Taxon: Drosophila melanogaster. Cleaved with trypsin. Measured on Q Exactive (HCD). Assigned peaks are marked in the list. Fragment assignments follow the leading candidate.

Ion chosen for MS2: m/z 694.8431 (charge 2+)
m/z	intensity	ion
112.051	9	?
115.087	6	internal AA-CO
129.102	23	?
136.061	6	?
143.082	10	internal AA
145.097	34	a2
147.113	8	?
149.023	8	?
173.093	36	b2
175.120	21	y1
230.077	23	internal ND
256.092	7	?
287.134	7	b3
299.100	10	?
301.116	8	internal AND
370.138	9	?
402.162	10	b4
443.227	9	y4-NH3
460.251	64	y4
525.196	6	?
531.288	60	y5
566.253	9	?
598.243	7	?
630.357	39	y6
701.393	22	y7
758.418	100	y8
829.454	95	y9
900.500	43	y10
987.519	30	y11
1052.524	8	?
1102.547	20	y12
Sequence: TANDSAAGAVAPTSR
Assignment confidence: firm, 99%
Calculated mass: 1387.6692 Da; Source protein: ENL/AF9-related, isoform B (ear, A0A0B4KG69); Residues: 359-373; Species: Drosophila melanogaster; Residues the ladder does not order: T1-A2, P12-S14